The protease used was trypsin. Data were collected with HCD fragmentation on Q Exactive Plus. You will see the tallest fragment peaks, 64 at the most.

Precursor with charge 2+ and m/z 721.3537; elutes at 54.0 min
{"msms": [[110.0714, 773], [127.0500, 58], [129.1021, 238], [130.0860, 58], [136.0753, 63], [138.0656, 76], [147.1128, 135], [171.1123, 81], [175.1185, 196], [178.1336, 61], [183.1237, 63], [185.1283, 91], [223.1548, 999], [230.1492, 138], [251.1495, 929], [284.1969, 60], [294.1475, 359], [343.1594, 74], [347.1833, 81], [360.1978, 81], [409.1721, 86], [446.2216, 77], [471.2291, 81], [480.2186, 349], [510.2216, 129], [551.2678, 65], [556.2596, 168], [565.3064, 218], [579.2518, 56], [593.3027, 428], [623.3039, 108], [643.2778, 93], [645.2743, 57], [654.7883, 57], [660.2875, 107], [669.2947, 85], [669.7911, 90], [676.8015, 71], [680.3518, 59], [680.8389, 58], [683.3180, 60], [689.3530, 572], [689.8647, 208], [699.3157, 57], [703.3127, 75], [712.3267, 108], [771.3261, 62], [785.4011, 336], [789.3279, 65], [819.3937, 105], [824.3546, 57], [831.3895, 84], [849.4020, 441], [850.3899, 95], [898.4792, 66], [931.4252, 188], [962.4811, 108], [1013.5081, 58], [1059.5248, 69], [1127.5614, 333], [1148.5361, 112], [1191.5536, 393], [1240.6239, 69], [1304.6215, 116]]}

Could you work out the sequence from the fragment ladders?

Given a precursor m/z of 721.3537 and a charge of 2+, the neutral mass equals 1440.693 Da.

For the y series, read from the C-terminus and start from water plus a proton (19.018):
y1 147.1128: +128.0950 = K
y2 294.1475: +147.0347 = M(+15.99)
y3 409.1721: +115.0246 = D
y4 510.2216: +101.0495 = T
y5 623.3039: +113.0823 = L/I
y7 849.4020: +226.0981 = tentatively E + P, order unknown
y8 962.4811: +113.0791 = L/I
y10 1191.5536: +229.0725 = tentatively D + N, order unknown
y11 1304.6215: +113.0679 = L/I
What is left from the last y ion to MH+: 137.08 = H

b ions read from the N-terminal end; the starting point is a proton (1.007):
b2 251.1495: +250.1422 = tentatively H + L/I, order unknown
b4 480.2186: +229.0691 = tentatively D + N, order unknown
b5 593.3027: +113.0841 = L/I
b7 819.3937: +226.0910 = tentatively E + P, order unknown

Putting the steps together: HL[229.0691 Da]L[226.0910 Da]LTDM[+15.9949]K. This is not a full sequence. Read L as L or I.

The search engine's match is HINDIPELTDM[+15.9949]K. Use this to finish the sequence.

The gap of 229.0691 is ND, calculated 229.070.
The gap of 226.0910 is PE, calculated 226.095.
Calculated mass 1440.692 Da; observed 1440.693 Da.

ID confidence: secure
Ion assignments: y1+ +K at 147.1128; y2+ +M[+15.9949] at 294.1475; y3+ +D at 409.1721; y4+ +T at 510.2216; y5+ +L at 623.3039; y7+ +PE at 849.4020; y8+ +I at 962.4811; y10+ +ND at 1191.5536; y11+ +I at 1304.6215; b2+ +HI at 251.1495; b4+ +ND at 480.2186; b5+ +I at 593.3027; b7+ +PE at 819.3937; y1-H2O+ at 129.1021; y1-NH3+ at 130.0860; y2-CH4SO+ at 230.1492; y4-CH4SO+ at 446.2216; y7-CH4SO+ at 785.4011; y7-H2O+ at 831.3895; y8-CH4SO+ at 898.4792; y9-CH4SO+ at 1013.5081; y10-CH4SO+ at 1127.5614; b3-H2O+ at 347.1833; a2+ at 223.1548; a5+ at 565.3064; precursor-CH4SO++ at 689.3530; internal IND at 343.1594; internal PELTD at 556.2596; Imm-H at 110.0714